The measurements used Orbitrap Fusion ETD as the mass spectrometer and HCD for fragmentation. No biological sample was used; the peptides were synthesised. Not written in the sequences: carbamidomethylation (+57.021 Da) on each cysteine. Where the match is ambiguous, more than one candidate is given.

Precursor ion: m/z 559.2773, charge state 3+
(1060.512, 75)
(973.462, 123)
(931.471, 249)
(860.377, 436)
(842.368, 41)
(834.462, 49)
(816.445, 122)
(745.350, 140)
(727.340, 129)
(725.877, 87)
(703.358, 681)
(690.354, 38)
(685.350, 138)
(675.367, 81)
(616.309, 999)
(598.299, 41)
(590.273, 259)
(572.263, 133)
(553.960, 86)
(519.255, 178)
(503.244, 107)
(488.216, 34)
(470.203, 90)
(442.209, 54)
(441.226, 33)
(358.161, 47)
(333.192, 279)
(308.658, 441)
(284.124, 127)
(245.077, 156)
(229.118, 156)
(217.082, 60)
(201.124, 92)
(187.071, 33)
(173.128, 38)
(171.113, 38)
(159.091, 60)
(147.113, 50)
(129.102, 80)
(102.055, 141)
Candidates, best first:
  KGWMSILDEPGEWK (high)
Mass error: +1.5 ppm
Identified fragments:
147.113  y1
333.192  y2
519.255  y4
616.309  y5
308.658  y5++
745.350  y6
860.377  y7
973.462  y8
503.244  b4
590.273  b5
703.358  b6
816.445  b7
931.471  b8
1060.512  b9
129.102  y1-H2O
598.299  y5-H2O
727.340  y6-H2O
842.368  y7-H2O
572.263  b5-H2O
685.350  b6-H2O
675.367  a6
173.128  SI-CO internal
187.071  GE internal
201.124  SI internal
217.082  DE-CO internal
229.118  LD internal
245.077  DE internal
284.124  EPG internal
358.161  LDE internal
470.203  PGEW internal
102.055  imm E
159.091  imm W